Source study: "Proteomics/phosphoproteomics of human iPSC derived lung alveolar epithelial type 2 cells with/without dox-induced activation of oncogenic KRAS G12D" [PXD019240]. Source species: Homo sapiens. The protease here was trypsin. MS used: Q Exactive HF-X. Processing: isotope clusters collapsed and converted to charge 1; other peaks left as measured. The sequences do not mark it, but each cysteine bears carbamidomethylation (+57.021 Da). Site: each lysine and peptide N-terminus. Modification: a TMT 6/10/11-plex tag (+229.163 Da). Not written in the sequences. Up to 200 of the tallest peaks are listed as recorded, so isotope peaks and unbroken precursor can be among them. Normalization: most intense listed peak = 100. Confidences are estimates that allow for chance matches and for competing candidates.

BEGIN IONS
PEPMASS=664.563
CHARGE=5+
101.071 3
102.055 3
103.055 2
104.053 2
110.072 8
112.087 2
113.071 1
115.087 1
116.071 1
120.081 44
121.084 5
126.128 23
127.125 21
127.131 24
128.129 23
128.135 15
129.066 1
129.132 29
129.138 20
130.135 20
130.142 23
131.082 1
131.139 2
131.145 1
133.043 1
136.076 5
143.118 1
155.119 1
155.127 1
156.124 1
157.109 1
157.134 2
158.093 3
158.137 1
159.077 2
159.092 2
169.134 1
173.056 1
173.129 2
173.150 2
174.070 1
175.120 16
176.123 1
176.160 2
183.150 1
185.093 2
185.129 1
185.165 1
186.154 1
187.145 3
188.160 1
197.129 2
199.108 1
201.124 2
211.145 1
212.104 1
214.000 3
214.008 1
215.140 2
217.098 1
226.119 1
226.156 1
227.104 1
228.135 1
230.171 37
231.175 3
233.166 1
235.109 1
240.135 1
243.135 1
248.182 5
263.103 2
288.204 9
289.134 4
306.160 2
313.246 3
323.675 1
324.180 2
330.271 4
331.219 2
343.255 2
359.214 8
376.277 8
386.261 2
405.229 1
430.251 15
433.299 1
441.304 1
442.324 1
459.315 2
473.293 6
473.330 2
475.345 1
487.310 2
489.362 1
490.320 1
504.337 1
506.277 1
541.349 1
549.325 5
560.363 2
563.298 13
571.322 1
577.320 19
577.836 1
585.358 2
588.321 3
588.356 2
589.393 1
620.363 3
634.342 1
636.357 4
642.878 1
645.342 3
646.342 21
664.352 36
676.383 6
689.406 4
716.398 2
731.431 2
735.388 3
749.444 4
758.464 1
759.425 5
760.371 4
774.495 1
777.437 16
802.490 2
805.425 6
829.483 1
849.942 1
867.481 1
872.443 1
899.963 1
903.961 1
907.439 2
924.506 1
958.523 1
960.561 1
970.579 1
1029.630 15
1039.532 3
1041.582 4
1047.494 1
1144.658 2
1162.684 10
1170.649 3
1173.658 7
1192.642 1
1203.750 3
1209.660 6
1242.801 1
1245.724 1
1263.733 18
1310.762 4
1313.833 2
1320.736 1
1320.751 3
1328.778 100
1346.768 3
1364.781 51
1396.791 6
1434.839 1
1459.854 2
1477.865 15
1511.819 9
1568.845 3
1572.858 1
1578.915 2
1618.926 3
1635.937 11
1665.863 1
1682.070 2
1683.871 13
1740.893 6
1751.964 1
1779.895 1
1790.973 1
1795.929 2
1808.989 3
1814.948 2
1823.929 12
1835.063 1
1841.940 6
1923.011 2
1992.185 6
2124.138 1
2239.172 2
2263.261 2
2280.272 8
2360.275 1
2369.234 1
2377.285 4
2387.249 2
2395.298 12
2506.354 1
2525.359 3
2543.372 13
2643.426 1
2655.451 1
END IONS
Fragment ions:
imm. E: 102.055
imm. M: 104.053
imm. R-17: 112.087
imm. F: 120.081
imm. F+i: 121.084
reporter: 126.128
reporter: 127.125
reporter: 127.131
reporter: 128.129
reporter: 128.135
reporter: 129.132
reporter: 129.138
reporter: 130.135
reporter: 130.142
internal GT-28: 131.082
reporter: 131.139
reporter: 131.145
y1-18: 157.109
y1-17: 158.093
internal GT: 159.077
internal DG: 173.056
internal SL-28: 173.129
y1: 175.120
y1+i: 176.123
internal TI-28: 187.145
internal TI-18: 197.129
internal SL: 201.124
internal TI: 215.140
internal FS-18: 217.098
cleaved tag: 230.171
cleaved tag+i: 231.175
internal FS: 235.109
internal EL: 243.135
internal FD: 263.103
y2-17: 289.134
y2: 306.160
a1: 331.219
b1: 359.214
y3: 405.229
b2: 430.251
internal TK-18: 441.304
internal TK: 459.315
internal DK: 473.293
internal KE: 487.310
y4: 506.277
a3: 549.325
internal TTK: 560.363
y5: 563.298
b3: 577.320
internal DKD: 588.321
internal TKE: 588.356
internal FDK: 620.363
internal DKDG: 645.342
b4-18: 646.342
y6: 676.383
internal TTKE: 689.406
internal FDKD: 735.388
a5: 749.444
b5-18: 759.425
b5: 777.437
y7: 805.425
b6: 924.506
b7: 1039.532
y8: 1162.684
y9-18: 1245.724
y9: 1263.733
y10-18: 1346.768
y10: 1364.781
b8: 1396.791
y11-18: 1459.854
y11: 1477.865
b9: 1511.819
b10: 1568.845
b23(2+): 1572.858
y12: 1578.915
y13: 1635.937
b11-18: 1665.863
b11: 1683.871
b12: 1740.893
y15-17: 1790.973
b13-18: 1823.929
b13: 1841.940
y16: 1923.011
y17-17: 2263.261
y17: 2280.272
y18-18: 2377.285
y18: 2395.298
y19-17: 2525.359
b18: 2643.426
y20: 2655.451
Best candidate: EAFSLFDKDGDGTITTKELGTVMR
ID confidence: firm, 99%
Formula: C138[13C]12H243N32[15N]3O46S | Monoisotopic mass: 3317.7786 Da | Matched intensity: 66% | Backbone bonds with an ion: 23 of 23 | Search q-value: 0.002 | Source protein: Calmodulin-1 (CALM1, P0DP23) | Organism: Homo sapiens | Observed mass: 3317.779 Da | Residues whose order the peaks leave open: none